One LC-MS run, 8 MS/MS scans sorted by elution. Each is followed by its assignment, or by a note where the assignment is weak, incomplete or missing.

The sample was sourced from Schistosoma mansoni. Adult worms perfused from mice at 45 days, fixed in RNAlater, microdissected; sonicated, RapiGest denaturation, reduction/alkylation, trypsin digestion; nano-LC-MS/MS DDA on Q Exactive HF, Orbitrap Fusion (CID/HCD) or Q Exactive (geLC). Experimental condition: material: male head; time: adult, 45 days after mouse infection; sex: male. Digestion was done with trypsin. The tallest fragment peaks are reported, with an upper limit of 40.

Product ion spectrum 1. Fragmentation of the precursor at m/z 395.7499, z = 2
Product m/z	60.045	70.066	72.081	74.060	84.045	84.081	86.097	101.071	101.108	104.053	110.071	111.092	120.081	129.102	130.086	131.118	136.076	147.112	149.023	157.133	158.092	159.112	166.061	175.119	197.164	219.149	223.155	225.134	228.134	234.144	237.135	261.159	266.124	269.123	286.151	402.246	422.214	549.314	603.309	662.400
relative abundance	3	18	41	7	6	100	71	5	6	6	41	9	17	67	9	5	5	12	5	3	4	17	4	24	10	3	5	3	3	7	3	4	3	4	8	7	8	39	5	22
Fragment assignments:
72.081  immonium V
84.081  immonium K-NH3
86.097  immonium L/I
101.108  a1
120.081  immonium F
158.092  y1-NH3
175.119  y1
662.400  y6
Leading candidate: KGFVAIR 85%
Mods: none | Precursor error: -1.1 ppm | Share of listed intensity explained: 46% | Precursor neutral mass: 789.485 Da

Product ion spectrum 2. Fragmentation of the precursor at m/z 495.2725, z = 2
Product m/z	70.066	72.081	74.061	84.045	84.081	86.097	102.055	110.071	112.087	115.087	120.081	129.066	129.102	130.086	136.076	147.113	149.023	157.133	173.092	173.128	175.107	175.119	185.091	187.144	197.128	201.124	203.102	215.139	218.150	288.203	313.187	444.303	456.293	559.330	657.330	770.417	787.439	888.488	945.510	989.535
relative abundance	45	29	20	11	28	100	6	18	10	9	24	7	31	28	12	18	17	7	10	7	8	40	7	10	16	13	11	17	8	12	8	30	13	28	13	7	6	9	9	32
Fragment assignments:
74.061  a1
86.097  immonium L/I
112.087  immonium R-NH3
175.107  a2
175.119  y1
185.091  b2-H2O
203.102  b2
444.303  y3
559.330  y4
657.330  y5-NH3
770.417  y6-NH3
787.439  y6
888.488  y7
989.535  precursor
Leading candidate: TTIDDLRR 99%
Mods: none | Precursor error: +0.3 ppm | Share of listed intensity explained: 44% | Precursor neutral mass: 988.530 Da

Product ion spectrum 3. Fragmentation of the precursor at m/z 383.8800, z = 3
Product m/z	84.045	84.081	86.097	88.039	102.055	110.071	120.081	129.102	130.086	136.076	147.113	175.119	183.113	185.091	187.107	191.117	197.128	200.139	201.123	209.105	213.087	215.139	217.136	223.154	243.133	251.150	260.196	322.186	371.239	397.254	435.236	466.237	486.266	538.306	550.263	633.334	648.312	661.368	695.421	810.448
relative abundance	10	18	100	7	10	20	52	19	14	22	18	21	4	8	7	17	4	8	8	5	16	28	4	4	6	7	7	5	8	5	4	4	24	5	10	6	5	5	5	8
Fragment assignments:
84.045  immonium E-H2O
84.081  immonium K-NH3
86.097  immonium L/I
88.039  immonium D
102.055  immonium E
110.071  immonium H
129.102  y1-H2O
130.086  y1-NH3
147.113  y1
215.139  a2
243.133  b2
260.196  y2
322.186  AHI internal
397.254  y3
648.312  PDVQAH internal
695.421  y6
810.448  y7
Leading candidate: LEPDVQAHIK 99%
Mods: none | Precursor error: -0.7 ppm | Share of listed intensity explained: 53% | Precursor neutral mass: 1148.618 Da

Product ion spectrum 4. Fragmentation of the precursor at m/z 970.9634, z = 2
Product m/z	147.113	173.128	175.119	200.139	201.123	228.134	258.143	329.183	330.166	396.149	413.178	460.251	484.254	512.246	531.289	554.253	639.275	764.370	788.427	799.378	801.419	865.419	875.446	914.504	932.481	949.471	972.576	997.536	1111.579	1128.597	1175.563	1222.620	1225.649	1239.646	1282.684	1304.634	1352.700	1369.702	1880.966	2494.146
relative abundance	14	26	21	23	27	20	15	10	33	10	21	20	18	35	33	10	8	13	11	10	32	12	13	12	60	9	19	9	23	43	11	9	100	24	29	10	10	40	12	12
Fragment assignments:
173.128  a2
175.119  y1
201.123  b2
330.166  b3
764.370  y7
801.419  y8-CH4SO
865.419  y8
914.504  y9-CH4SO
Leading candidate: TVEMLQNM(ox)ITSGM(ox)NIAR 80%; or TVEM(ox)LQNMITSGM(ox)NIAR 10%
Precursor neutral mass: 1939.912 Da

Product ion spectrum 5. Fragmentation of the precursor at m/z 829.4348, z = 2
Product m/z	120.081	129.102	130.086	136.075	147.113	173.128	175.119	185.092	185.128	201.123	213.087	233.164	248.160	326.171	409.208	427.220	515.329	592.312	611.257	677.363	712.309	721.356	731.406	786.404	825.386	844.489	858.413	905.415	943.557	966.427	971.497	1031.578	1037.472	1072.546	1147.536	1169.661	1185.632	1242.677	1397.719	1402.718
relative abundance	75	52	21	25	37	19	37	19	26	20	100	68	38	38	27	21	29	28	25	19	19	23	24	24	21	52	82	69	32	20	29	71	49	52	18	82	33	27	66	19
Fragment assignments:
129.102  a2
175.119  y1
515.329  y4
731.406  y6
844.489  y7
943.557  y8
1242.677  y11
1402.718  y12
Leading candidate: GVVC(cam)GNQVLTDNLLR 99%
Mods: carbamidomethylation on C4 | Precursor error: -4.0 ppm | Share of listed intensity explained: 18% | Precursor neutral mass: 1656.855 Da

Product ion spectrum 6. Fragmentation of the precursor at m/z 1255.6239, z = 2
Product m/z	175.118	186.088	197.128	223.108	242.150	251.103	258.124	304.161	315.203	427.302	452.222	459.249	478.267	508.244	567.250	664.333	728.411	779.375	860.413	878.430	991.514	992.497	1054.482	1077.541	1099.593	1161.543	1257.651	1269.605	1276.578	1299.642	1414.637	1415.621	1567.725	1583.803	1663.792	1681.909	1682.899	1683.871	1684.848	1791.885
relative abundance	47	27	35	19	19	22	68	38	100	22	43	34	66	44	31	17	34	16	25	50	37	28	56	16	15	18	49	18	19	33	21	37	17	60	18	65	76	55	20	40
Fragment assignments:
258.124  b2
315.203  y3
478.267  y4
728.411  y6
1681.909  y14
1682.899  y14 13C
Leading candidate: WAYSTGYVNEQILQEHIYPAK 90%
Mods: none | Precursor error: +2.2 ppm | Share of listed intensity explained: 28% | Precursor neutral mass: 2509.233 Da

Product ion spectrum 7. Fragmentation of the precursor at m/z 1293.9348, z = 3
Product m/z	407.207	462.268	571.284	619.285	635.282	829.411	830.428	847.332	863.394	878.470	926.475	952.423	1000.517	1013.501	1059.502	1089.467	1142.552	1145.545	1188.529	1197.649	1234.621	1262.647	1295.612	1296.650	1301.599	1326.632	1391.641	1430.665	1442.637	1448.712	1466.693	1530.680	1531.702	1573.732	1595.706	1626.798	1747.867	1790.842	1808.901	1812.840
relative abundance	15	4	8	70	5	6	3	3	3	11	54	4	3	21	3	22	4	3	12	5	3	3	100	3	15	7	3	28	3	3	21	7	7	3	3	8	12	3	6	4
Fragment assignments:
407.207  y3
619.285  y5
829.411  y7
926.475  y8
952.423  b8
1013.501  y9
1089.467  b9
1142.552  y10
1188.529  b10
1301.599  b11
1326.632  y12-CH4SO
1430.665  b12
1626.798  b14
Leading candidate: DTDC(cam)ITFVHVIEPVYNTPAIGM(ox)TM(ox)ESPPIPDMTR 90%
Mods: carbamidomethylation on C4, oxidation on M22 and oxidation on M24 | Precursor error: -1.3 ppm | Share of listed intensity explained: 53% | Precursor neutral mass: 3878.783 Da

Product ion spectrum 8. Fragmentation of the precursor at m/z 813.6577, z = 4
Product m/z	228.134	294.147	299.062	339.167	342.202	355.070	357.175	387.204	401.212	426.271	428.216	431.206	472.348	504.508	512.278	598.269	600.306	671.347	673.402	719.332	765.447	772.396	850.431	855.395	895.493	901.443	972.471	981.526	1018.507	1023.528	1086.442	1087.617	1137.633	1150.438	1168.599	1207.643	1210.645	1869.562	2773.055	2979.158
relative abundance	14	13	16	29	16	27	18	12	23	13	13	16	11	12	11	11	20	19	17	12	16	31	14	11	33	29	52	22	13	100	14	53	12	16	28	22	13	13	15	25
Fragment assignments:
294.147  y2
342.202  IID internal
357.175  DLQ internal
426.271  b4
512.278  b9^2
598.269  PLEEE internal
719.332  y6-CH4SO
765.447  b7
1023.528  b9
1086.442  y9-CH4SO
1150.438  y9
1207.643  b11
Leading candidate: KPVTPLEEEIAQAIIDLQIHDDWSDTM(ox)K 60%
Precursor neutral mass: 3250.602 Da